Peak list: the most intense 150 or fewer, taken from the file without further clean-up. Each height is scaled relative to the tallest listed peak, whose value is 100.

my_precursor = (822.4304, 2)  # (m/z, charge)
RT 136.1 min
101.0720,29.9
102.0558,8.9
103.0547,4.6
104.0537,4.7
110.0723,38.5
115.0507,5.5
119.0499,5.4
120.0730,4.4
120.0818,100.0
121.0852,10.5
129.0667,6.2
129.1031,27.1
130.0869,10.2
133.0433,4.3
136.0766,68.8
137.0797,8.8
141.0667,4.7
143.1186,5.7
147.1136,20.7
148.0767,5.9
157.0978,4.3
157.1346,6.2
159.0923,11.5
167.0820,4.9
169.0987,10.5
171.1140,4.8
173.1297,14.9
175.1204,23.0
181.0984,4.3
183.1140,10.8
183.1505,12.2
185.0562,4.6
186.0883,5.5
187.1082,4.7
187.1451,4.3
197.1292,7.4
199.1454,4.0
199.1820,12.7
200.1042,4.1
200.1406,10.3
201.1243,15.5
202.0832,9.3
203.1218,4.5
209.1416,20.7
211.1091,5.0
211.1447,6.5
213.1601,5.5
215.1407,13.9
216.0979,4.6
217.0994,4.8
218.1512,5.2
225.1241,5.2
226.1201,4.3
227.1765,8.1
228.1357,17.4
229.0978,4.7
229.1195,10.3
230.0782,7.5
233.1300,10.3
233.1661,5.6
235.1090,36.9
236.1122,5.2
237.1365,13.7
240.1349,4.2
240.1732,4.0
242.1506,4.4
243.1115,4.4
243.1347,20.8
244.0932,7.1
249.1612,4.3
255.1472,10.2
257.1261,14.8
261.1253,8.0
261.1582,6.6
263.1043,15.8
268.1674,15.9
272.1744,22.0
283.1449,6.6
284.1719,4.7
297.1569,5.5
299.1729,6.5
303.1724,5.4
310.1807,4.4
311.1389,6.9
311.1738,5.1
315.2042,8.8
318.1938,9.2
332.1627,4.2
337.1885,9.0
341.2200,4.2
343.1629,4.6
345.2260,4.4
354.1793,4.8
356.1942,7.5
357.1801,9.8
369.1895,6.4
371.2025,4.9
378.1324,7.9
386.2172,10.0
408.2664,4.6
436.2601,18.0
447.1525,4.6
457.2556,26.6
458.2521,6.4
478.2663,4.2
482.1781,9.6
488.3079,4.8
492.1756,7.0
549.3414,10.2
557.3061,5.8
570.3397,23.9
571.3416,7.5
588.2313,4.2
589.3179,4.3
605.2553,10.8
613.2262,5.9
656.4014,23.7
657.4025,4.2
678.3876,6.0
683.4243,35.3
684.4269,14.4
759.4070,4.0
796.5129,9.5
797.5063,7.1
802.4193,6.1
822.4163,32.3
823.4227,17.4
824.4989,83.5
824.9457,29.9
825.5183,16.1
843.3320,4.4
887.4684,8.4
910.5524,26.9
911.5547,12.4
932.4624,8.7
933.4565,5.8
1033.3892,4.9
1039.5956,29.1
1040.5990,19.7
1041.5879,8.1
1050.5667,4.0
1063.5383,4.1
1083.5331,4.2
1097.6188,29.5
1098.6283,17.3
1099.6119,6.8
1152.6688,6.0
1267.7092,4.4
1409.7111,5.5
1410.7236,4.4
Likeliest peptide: DFDNLENILIANPR (high)
Monoisotopic mass: 1642.8315 Da
Share of listed intensity explained: 30%
Source protein: Oxysterol-binding protein related protein (OSH2, A0A1D8PE79)
Protein's organism: Candida albicans
Precursor neutral mass: 1642.846 Da
Interpreted peaks: 120.08 is imm. F, 235.11 is a2, 683.42 is y6, 1039.60 is y9, 910.55 is y8, 457.26 is y4, 570.34 is y5, 175.12 is y1, 272.17 is y2, 1040.60 is y9 isotope, 263.10 is b2, 684.43 is y6 isotope, 911.55 is y8 isotope, 605.26 is b5, 121.09 is imm. F isotope, 255.15 is y2-NH3, 386.22 is y3, 357.18 is int. NLE, 796.51 is y7, 102.06 is imm. E, 378.13 is b3, 571.34 is y5 isotope, 492.18 is b4, 299.17 is int. IAN, 369.19 is y3-NH3, 236.11 is a2 isotope, 343.16 is int. DNL, 341.22 is int. NIL, 588.23 is b5-NH3

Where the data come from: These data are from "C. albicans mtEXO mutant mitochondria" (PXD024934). Biological source: Candida albicans. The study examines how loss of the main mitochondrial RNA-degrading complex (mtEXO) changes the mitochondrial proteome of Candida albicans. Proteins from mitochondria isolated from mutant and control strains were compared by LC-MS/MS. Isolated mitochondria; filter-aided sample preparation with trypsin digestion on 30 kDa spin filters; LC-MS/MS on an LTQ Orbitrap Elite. Recorded for this sample: material: isolated mitochondria; extract: FASP trypsin digest. The proteins underwent trypsin digestion. Spectra were recorded on LTQ Orbitrap Elite using HCD fragmentation.